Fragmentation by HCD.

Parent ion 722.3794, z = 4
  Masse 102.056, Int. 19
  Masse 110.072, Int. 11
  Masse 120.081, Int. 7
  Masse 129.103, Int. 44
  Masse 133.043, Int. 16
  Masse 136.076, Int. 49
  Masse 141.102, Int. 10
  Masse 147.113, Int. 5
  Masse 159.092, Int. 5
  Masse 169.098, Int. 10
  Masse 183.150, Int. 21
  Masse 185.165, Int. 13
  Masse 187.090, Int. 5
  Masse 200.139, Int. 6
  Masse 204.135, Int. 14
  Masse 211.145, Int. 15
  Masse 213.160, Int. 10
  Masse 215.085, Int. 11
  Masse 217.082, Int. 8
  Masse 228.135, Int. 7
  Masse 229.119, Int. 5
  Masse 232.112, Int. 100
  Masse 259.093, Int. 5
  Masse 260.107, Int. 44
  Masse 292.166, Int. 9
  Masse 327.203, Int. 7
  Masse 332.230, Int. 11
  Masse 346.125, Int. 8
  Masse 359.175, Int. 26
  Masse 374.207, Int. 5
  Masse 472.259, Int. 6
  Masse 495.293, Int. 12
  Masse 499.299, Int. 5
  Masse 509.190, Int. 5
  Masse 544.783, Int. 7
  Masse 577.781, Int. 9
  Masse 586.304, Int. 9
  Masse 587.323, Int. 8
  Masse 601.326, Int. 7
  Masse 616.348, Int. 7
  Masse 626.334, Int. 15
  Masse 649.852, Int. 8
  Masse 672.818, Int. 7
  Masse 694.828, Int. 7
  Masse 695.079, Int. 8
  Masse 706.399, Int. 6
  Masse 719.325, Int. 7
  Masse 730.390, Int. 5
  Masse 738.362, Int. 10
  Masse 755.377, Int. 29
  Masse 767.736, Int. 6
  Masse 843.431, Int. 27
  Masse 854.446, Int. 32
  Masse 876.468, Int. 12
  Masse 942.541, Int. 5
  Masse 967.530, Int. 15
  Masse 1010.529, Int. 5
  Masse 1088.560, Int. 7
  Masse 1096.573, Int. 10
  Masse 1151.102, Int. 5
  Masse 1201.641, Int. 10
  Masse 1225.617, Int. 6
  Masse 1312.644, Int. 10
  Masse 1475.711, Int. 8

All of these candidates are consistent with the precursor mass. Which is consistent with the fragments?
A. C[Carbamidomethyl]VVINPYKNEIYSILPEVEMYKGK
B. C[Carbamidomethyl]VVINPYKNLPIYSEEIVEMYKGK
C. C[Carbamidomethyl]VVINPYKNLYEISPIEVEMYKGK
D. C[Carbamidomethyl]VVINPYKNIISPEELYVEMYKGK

B, i.e. C[Carbamidomethyl]VVINPYKNLPIYSEEIVEMYKGK.

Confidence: high, 99%
What each peak is: {"102.06": "imm. E", "129.10": "y1-H2O", "133.04": "a1", "136.08": "imm. Y", "147.11": "y1", "183.15": "internal-LP-CO", "185.17": "internal-VI-CO", "200.14": "internal-IN-CO", "204.14": "y2", "211.15": "internal-LP", "213.16": "internal-VI", "217.08": "internal-SE", "228.14": "internal-IN", "229.12": "internal-VE", "232.11": "a2", "259.09": "internal-EE", "260.11": "b2", "292.17": "internal-YK", "327.20": "internal-VIN", "332.23": "y3", "346.13": "internal-SEE", "359.18": "b3", "374.21": "internal-PIY", "472.26": "b4", "495.29": "y4", "509.19": "internal-YSEE", "544.78": "b9²⁺", "586.30": "b5", "601.33": "b10²⁺", "616.35": "internal-PYKNL", "626.33": "y5", "649.85": "b11²⁺", "706.40": "b12²⁺", "719.33": "internal-PIYSEE", "738.36": "y12²⁺", "755.38": "y6", "767.74": "y19³⁺", "843.43": "y14²⁺", "854.45": "y7", "876.47": "y22³⁺", "967.53": "y8", "1088.56": "b9", "1096.57": "y9", "1151.10": "y19²⁺", "1201.64": "b10", "1225.62": "y10", "1312.64": "y11", "1475.71": "y12"}